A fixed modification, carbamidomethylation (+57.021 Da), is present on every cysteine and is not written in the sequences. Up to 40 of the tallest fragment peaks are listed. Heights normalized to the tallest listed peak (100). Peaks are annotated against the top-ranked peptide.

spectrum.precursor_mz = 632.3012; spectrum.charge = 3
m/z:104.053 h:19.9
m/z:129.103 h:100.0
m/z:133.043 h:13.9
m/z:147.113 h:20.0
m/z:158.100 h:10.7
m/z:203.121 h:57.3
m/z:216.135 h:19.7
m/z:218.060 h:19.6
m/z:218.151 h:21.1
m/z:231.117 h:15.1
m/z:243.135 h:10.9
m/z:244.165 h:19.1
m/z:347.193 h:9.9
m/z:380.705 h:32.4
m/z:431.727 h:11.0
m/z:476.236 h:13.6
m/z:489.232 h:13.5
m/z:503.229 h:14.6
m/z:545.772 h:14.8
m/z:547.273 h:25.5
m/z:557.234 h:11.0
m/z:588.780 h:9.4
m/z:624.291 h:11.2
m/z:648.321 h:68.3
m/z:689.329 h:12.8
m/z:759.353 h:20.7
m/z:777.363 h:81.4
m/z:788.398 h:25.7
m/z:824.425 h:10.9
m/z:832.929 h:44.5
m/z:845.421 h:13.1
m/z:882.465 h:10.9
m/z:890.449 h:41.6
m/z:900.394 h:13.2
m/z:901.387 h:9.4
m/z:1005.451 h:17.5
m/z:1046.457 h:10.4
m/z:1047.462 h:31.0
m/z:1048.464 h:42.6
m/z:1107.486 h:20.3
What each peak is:
  147.113 y1
  218.151 y2
  347.193 y3
  476.236 y4
  547.273 y5
  648.321 y6
  777.363 y7
  890.449 y8
  129.103 b2^2
  689.329 b6
  788.398 b7
  845.421 b8
  1005.451 b9
  503.229 b9^2
  624.291 b11^2
  759.353 y7-H2O
  218.060 int. GC
  243.135 int. LE
  104.053 immonium M
  133.043 immonium C(cam)
Proposed peptide: KKMEDGVGCLETAEEAK
Match confidence: 99%
Molecular formula: C77H131N21O30S2; Calculated mass: 1893.8812 Da; Explained intensity: 58%; Species: Mus musculus; Order taken from the database: M3-G6

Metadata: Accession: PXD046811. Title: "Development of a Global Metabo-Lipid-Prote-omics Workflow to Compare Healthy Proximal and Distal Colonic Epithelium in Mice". Organism of origin: Mus musculus. Proteolytic enzyme: trypsin. The measurements used Q Exactive HF-X as the mass spectrometer and HCD for fragmentation.